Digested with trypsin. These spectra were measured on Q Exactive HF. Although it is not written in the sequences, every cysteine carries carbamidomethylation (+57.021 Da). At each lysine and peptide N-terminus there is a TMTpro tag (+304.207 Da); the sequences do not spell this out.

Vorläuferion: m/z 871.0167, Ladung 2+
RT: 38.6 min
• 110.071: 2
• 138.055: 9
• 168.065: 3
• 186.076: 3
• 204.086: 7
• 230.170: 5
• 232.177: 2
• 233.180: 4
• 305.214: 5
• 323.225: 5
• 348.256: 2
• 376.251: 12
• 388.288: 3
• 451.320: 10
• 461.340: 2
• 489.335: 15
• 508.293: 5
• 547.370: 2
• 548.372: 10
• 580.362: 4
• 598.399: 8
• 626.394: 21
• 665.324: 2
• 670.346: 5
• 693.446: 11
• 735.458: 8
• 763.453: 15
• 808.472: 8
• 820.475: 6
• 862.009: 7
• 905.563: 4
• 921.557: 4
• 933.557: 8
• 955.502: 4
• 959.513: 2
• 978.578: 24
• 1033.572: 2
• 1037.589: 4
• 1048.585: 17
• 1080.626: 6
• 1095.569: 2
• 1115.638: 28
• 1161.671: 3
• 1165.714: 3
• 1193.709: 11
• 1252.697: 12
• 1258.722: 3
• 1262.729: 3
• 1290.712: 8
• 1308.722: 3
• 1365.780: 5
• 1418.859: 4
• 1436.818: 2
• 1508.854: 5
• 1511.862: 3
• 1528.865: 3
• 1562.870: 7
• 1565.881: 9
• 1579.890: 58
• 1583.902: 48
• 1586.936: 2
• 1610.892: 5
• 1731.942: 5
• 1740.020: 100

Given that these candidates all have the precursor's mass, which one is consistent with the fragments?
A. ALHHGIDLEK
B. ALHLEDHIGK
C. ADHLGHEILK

ALHHGIDLEK, labeled A. Matched b and y ions by option: 18 for A, 8 for B and 4 for C.

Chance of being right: 99%
Ions assigned:
1115.638  y7
978.578  y6
626.394  b3
1048.585  b7
763.453  b4
489.335  b2
376.251  b1
1252.697  y8
693.446  y3
451.320  y1
598.399  a3
1290.712  b9
808.472  y4
735.458  a4
933.557  b6
862.009  precursor-H2O^2
820.475  b5
305.214  intact tag
1365.780  y9
580.362  y2
905.563  a6
921.557  y5
1161.671  b8
110.071  imm. H
348.256  a1
461.340  a2